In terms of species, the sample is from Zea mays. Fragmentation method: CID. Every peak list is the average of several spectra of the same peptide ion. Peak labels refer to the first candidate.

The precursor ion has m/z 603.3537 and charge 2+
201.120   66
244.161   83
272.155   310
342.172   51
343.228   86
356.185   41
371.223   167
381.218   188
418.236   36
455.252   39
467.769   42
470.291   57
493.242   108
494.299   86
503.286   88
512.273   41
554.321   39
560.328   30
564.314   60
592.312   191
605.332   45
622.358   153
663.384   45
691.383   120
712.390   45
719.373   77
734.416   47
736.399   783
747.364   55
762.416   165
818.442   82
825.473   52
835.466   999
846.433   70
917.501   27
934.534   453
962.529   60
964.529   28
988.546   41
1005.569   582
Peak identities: 201.120: b2, 244.161: y2, 272.155: b3, 342.172: internal-VNQ, 343.228: a4, 356.185: internal-NQI, 371.223: b4, 381.218: y3, 418.236: y7²⁺, 455.252: internal-VNQI, 467.769: y8²⁺, 470.291: b5, 493.242: internal-NQIH, 494.299: y4, 503.286: y9²⁺, 605.332: y5-NH3, 622.358: y5, 712.390: b7, 719.373: y6-NH3, 736.399: y6, 818.442: y7-NH3, 825.473: b8, 835.466: y7, 917.501: y8-NH3, 934.534: y8, 962.529: b9, 988.546: y9-NH3, 1005.569: y9
Leading candidate: SLAVVNQIHPK, probability 99%
Modifications: none; Elemental formula: C54H92N16O15; Theoretical neutral mass: 1204.6928 Da; Share of listed intensity explained: 84%; Bonds covered: 8 of 10; Residues the ladder does not order: S1-L2, P10-K11